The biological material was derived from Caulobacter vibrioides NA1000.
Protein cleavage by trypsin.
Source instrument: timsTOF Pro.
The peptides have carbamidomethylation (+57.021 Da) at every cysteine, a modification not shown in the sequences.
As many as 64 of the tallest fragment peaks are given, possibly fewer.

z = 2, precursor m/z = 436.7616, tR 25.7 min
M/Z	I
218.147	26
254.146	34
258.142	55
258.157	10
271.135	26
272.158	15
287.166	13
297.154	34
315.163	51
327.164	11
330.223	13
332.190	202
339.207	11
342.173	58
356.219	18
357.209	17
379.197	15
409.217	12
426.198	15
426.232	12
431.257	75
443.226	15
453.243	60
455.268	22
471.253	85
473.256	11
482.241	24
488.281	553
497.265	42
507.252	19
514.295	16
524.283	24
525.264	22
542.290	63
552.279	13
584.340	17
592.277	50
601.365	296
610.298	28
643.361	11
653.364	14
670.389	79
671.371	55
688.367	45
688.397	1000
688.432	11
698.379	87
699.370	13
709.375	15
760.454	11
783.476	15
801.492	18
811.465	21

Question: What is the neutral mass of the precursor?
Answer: With 1.00728 as the proton mass, (m/z − 1.00728) × 2 = 871.509 Da.

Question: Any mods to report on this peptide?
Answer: No.

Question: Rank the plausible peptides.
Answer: ALSLGVNAK
Conf.: 0.99

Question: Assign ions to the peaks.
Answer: 218.147: y2+, 254.146: b3-H2O+, 258.142: internal SLG, 272.158: b3+, 315.163: y3-NH3+, 332.190: y3+, 342.173: internal GVNA, 357.209: internal SLGV, 431.257: y4+, 471.253: y5-NH3+, 488.281: y5+, 584.340: y6-NH3+, 601.365: y6+, 670.389: y7-H2O+, 671.371: y7-NH3+, 688.397: y7+, 709.375: b8-NH3+, 783.476: y8-H2O+, 801.492: y8+

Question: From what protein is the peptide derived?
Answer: TonB-dependent receptor (CCNA_00210, A0A0H3C4Q2), residues 714 to 722.